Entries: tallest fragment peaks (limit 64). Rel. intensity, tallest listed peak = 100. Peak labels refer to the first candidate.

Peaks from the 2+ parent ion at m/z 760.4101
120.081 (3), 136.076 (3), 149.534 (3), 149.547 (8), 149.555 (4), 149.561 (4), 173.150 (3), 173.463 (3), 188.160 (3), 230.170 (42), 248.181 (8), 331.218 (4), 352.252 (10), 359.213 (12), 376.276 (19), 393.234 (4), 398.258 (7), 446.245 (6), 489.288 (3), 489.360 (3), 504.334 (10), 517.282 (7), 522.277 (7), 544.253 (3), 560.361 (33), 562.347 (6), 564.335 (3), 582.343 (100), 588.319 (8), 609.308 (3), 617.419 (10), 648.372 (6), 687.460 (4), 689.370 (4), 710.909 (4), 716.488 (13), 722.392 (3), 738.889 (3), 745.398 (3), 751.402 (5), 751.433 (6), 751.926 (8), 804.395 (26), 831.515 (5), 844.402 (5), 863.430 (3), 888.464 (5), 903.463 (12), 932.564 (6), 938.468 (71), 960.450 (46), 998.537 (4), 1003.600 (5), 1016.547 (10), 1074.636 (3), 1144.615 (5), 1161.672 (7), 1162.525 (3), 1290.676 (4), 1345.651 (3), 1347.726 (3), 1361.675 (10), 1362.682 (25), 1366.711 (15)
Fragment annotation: b6 at 960.450, cleaved tag at 230.170, y3 at 560.361, y1 at 376.276, b2 at 522.277, precursor-H2O++ at 751.402, y7 at 998.537, b1 at 393.234, b4 at 722.392, b3 at 609.308, Y immonium at 136.076
Ranked matches:
1. (tmt)-YESLTDPSK(tmt) with a sodium ion in place of a proton (+21.982 Da) (unlocalised) (confidence 0.90)
Precursor neutral mass: 1518.806 Da

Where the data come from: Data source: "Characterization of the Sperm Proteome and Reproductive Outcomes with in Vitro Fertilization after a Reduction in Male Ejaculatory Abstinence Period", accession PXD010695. The analysed material came from Homo sapiens. Conditions of this sample: material: sperm from semen; clinical group: normal. Digestion enzyme: trypsin. Acquired on Orbitrap Fusion with HCD.